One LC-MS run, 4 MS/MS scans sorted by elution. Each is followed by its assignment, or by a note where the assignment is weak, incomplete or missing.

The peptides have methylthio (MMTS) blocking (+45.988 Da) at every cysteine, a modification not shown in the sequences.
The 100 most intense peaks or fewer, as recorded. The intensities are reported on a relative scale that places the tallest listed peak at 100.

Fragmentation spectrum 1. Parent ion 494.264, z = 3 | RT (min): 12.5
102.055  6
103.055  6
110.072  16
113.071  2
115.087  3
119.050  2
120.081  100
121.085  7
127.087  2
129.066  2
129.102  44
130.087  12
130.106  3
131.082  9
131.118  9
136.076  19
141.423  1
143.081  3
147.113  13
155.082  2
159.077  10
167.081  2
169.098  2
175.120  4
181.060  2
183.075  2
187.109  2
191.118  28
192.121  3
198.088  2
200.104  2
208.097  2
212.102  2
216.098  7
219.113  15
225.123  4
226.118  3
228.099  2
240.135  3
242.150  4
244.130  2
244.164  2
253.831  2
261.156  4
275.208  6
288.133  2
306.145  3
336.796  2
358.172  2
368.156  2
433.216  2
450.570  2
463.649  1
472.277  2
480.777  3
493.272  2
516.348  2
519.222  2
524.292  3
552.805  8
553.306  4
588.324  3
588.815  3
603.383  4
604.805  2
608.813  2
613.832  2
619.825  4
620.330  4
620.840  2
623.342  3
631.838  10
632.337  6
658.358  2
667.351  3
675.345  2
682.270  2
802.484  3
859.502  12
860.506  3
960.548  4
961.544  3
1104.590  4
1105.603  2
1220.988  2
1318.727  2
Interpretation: FASAGSTGAQSQIKK (99%)
Peak assignments: y1 +K (147.113); y2 +K (275.208); y4 +QI (516.348); y5 +S (603.383); y7 +AQ (802.484); y8 +G (859.502); y9 +T (960.548); y9²⁺ (480.777); y10²⁺ +S (524.292); y11²⁺ +G (552.805); y12²⁺ +A (588.324); y13²⁺ +S (631.838); y14²⁺ +A (667.351); b2 +FA (219.113); b3 +S (306.145); y1-H2O (129.102); y1-NH3 (130.087); y14-H2O²⁺ (658.358); b3-H2O (288.133); a2 (191.118); internal AG (129.066); internal AS-CO (131.082); internal AS (159.077); internal QS-H2O (198.088); internal AQ (200.104); internal QS (216.098); internal QI (242.150); internal TGAQ (358.172); immonium F (120.081); immonium F M+1 (121.085); y1-H2O M+1 (130.106); a2 M+1 (192.121); y11²⁺ M+1 (553.306); y13²⁺ M+1 (632.337); y8 M+1 (860.506); y9 M+1 (961.544)

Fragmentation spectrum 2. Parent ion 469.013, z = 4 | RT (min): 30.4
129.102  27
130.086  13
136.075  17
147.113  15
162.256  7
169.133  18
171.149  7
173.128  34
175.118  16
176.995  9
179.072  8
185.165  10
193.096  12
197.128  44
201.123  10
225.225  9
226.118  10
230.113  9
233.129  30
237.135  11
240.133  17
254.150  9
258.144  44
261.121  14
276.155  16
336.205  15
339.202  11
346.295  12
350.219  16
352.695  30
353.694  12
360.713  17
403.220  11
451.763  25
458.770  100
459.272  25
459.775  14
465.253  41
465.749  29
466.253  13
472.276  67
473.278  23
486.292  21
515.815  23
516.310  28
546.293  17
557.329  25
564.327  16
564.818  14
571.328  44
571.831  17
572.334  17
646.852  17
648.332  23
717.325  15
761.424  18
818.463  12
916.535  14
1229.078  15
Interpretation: LVHVDRPVPQPYPVEK (45%); else IVHVDRPVPQPYPVEK (45%)
The I/L forms fit the peaks equally well.
Peak assignments for the leading candidate: y1 +K (147.113); y2 +E (276.155); y4 +PV (472.276); b3 +LVH (350.219); b6²⁺ +VDR (360.713); b8 +PV (916.535); b8²⁺ (458.770); b10²⁺ +PQ (571.328); y1-H2O (129.102); y1-NH3 (130.086); y2-H2O (258.144); y11-NH3²⁺ (646.852); a2 (185.165); internal VHV (336.205); immonium Y (136.075); b8²⁺ M+1 (459.272); b8²⁺ M+2 (459.775); y4 M+1 (473.278); b10²⁺ M+1 (571.831); b10²⁺ M+2 (572.334)

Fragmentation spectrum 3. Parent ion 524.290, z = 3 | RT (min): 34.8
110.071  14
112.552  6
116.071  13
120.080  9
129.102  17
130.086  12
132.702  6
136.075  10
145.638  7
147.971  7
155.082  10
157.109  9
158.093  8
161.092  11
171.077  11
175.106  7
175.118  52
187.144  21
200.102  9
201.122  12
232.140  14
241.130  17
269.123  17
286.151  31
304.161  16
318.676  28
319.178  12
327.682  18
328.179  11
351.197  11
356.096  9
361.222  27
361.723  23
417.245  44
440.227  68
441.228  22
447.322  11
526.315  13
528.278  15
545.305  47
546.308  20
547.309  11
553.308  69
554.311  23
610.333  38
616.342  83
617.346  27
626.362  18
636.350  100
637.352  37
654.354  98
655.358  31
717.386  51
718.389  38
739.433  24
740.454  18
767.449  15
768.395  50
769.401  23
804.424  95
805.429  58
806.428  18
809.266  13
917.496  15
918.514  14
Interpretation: REPGLTLSTAQLER (99%)
Peak assignments: y1 +R (175.118); y2 +E (304.161); y3 +L (417.245); y4 +Q (545.305); y5 +A (616.342); y6 +T (717.386); y7 +S (804.424); y8 +L (917.496); b2 +RE (286.151); b4 +PG (440.227); b5 +L (553.308); b6 +T (654.354); b6²⁺ (327.682); b7 +L (767.449); y1-H2O (157.109); y1-NH3 (158.093); y4-NH3 (528.278); b2-NH3 (269.123); b6-H2O (636.350); b6-H2O²⁺ (318.676); a6 (626.362); internal PG (155.082); internal AQ (200.102); internal LS (201.122); b6-H2O²⁺ M+1 (319.178); b4 M+1 (441.228); y4 M+1 (546.308); y4 M+2 (547.309); b5 M+1 (554.311); y5 M+1 (617.346); b6-H2O M+1 (637.352); b6 M+1 (655.358); y6 M+1 (718.389); y7 M+1 (805.429); y7 M+2 (806.428)

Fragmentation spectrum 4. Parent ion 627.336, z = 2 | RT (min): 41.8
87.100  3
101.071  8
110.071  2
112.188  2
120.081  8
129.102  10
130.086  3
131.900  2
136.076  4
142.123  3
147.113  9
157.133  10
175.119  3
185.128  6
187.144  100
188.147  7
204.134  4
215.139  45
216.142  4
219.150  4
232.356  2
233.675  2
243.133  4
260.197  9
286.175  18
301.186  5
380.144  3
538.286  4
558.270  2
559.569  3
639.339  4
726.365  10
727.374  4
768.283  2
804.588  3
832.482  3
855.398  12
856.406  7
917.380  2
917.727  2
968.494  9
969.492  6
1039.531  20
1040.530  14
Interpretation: TLALESTYDLK (99%)
Peak assignments: y1 +K (147.113); y2 +L (260.197); y4 +YD (538.286); y5 +T (639.339); y6 +S (726.365); y8 +LE (968.494); y9 +A (1039.531); b2 +TL (215.139); b3 +A (286.175); y1-H2O (129.102); y1-NH3 (130.086); a2 (187.144); internal LA-CO (157.133); internal LA (185.128); internal LE (243.133); internal TYD (380.144); immonium Y (136.076); a2 M+1 (188.147); b2 M+1 (216.142); y6 M+1 (727.374); y8 M+1 (969.492); y9 M+1 (1040.530)

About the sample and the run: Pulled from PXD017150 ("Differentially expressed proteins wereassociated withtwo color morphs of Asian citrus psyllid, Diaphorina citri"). Organism: Diaphorina citri. The peptides result from digestion with trypsin. The data come from Q Exactive.